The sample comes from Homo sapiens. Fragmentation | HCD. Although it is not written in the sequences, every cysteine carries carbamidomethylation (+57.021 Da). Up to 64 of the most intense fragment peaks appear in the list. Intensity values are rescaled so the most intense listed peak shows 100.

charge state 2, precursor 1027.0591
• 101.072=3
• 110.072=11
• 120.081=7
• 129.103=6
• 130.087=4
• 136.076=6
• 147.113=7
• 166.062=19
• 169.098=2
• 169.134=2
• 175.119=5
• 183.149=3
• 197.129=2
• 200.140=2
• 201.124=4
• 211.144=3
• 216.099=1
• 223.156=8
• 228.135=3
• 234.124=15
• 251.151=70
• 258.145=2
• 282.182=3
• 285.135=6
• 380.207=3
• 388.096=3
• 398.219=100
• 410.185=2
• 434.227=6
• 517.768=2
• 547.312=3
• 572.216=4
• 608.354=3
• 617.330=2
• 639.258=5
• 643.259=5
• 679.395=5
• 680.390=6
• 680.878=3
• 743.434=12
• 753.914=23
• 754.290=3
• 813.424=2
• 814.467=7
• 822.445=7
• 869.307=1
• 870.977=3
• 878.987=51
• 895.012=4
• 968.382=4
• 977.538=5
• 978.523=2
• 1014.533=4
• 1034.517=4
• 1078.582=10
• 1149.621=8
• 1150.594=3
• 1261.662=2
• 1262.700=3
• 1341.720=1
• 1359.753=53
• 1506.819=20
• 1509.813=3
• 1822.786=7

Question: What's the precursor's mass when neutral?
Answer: 2052.104 Da = 2 × (m/z − 1.00728).

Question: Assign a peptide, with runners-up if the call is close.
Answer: [+43.0058]-PRIHFPLATYAPVISAEK
Chance of being right: 90%
Runners-up: none

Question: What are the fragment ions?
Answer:
398.219 int. IHF
251.151 int. IH
1359.753 y13
878.987 y16++
753.914 b13++
1506.819 b13
743.434 y7
110.072 immonium H
1078.582 y10
223.156 int. IH-CO
1149.621 y11
814.467 y8
120.081 immonium F
822.445 y15++
147.113 y1
434.227 y4
285.135 int. HF
129.103 y1-H2O
136.076 immonium Y
680.390 y13++
977.538 y9
201.124 int. IS
130.087 y1-NH3
183.149 int. PL-CO
1262.700 y12
211.144 int. PL
282.182 int. PLA
547.312 b4
258.145 y2-H2O
197.129 int. PV
617.330 int. PLATYA
169.134 int. PV-CO
169.098 int. AP